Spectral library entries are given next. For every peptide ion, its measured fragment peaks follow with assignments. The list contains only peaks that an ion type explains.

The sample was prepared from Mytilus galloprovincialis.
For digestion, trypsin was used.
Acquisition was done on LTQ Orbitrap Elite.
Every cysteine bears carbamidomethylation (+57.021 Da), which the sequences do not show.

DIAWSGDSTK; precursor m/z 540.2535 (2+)
(129.102, 70) = y1-H2O
(130.086, 28) = y1-NH3
(147.113, 90) = y1
(159.092, 287) = W immonium
(171.076, 40) = ST-H2O internal
(189.087, 16) = ST internal
(201.123, 1000) = a2
(229.118, 145) = b2
(230.129, 70) = AW-CO internal
(230.150, 33) = y2-H2O
(242.077, 15) = SGD-H2O internal
(248.160, 110) = y2
(258.124, 43) = AW internal
(260.087, 69) = SGD internal
(282.145, 18) = b3-H2O
(300.155, 34) = b3
(335.192, 109) = y3
(347.119, 27) = SGDS internal
(450.218, 36) = y4
(507.241, 59) = y5
(576.265, 30) = y6-H2O
(594.272, 172) = y6
(780.352, 34) = y7
(851.391, 24) = y8
Est. probability: 99%

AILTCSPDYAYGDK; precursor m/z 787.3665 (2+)
(129.102, 142) = y1-H2O
(130.086, 87) = y1-NH3
(133.043, 134) = C(cam) immonium
(136.076, 271) = Y immonium
(147.113, 121) = y1
(157.098, 48) = SP-CO internal
(157.133, 1000) = a2
(185.092, 116) = SP internal
(185.129, 390) = b2
(187.144, 73) = LT-CO internal
(197.129, 46) = LT-H2O internal
(207.113, 95) = YA-CO internal
(213.087, 390) = PD internal
(215.139, 110) = LT internal
(220.075, 70) = CS-CO internal
(235.108, 71) = YA internal
(244.129, 37) = y2-H2O
(248.070, 82) = CS internal
(251.102, 68) = DY-CO internal
(262.085, 85) = TC internal
(262.140, 154) = y2
(279.098, 53) = DY internal
(282.109, 46) = SPD-H2O internal
(298.213, 44) = b3
(300.119, 181) = SPD internal
(319.161, 249) = y3
(336.120, 47) = YGD internal
(350.136, 52) = DYA internal
(376.151, 329) = PDY internal
(447.187, 233) = PDYA internal
(463.183, 38) = SPDY internal
(482.225, 362) = y4
(553.261, 169) = y5
(716.324, 115) = y6
(831.354, 49) = y7
(928.408, 120) = y8
(1015.430, 55) = y9
Est. probability: 99%

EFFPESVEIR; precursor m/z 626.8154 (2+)
(120.081, 1000) = F immonium
(158.093, 50) = y1-NH3
(175.119, 201) = y1
(199.108, 259) = PE-CO internal
(227.103, 223) = PE internal
(249.124, 844) = a2
(259.108, 47) = b2-H2O
(277.119, 83) = b2
(288.203, 348) = y2
(293.172, 49) = y5-H2O++
(296.125, 54) = PES-H2O internal
(314.136, 146) = PES internal
(316.151, 83) = ESV internal
(603.346, 344) = y5
(732.388, 432) = y6
(829.442, 763) = y7
(976.510, 102) = y8
Est. probability: 99%

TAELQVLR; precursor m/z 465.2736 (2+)
(102.055, 104) = E immonium
(145.097, 1000) = a2
(155.082, 57) = b2-H2O
(158.092, 93) = y1-NH3
(173.092, 456) = b2
(175.119, 349) = y1
(185.165, 91) = VL-CO internal
(200.139, 101) = QV-CO internal
(201.087, 108) = AE internal
(213.159, 41) = VL internal
(215.139, 130) = EL-CO internal
(225.123, 68) = EL-H2O internal
(228.134, 55) = QV internal
(242.149, 180) = LQ internal
(243.134, 41) = EL internal
(271.176, 142) = y2-NH3
(288.202, 92) = y2
(302.135, 49) = b3
(341.219, 63) = LQV internal
(353.181, 37) = ELQ-H2O internal
(371.193, 115) = ELQ internal
(387.271, 132) = y3
(498.304, 133) = y4-NH3
(515.329, 264) = y4
(611.387, 30) = y5-NH3
(628.413, 309) = y5
(739.447, 96) = y6-H2O
(757.456, 344) = y6
(828.491, 99) = y7
Est. probability: 99%

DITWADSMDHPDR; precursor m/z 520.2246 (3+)
(110.071, 263) = H immonium
(159.091, 328) = W immonium
(175.119, 247) = y1
(187.071, 55) = AD internal
(201.123, 1000) = a2
(213.087, 91) = PD internal
(225.099, 67) = DH-CO internal
(229.118, 119) = b2
(253.094, 48) = DH internal
(260.139, 245) = TW-CO internal
(273.120, 27) = y2-NH3
(274.104, 31) = ADS internal
(288.135, 71) = TW internal
(290.146, 38) = y2
(370.172, 133) = y3-NH3
(387.198, 300) = y3
(507.230, 29) = y4-NH3
(524.257, 250) = y4
(639.285, 55) = y5
(840.332, 32) = y7-NH3
(857.357, 95) = y7
(972.390, 57) = y8
(1043.415, 137) = y9
Est. probability: 99%

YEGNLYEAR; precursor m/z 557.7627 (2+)
(102.055, 39) = E immonium
(112.087, 14) = R-NH3 immonium
(136.076, 1000) = Y immonium
(158.092, 72) = y1-NH3
(172.072, 78) = GN internal
(175.119, 159) = y1
(229.129, 50) = y2-NH3
(246.156, 128) = y2
(249.159, 14) = LY-CO internal
(265.118, 179) = a2
(277.154, 18) = LY internal
(283.103, 40) = EGN-H2O internal
(285.155, 61) = GNL internal
(293.113, 93) = b2
(301.114, 46) = EGN internal
(375.198, 40) = y3
(403.197, 22) = y7-NH3++
(538.262, 87) = y4
(651.345, 39) = y5
(748.364, 15) = y6-NH3
(765.394, 17) = y6
(805.385, 21) = y7-NH3
(822.411, 175) = y7
(933.443, 16) = y8-H2O
(951.451, 77) = y8
Est. probability: 99%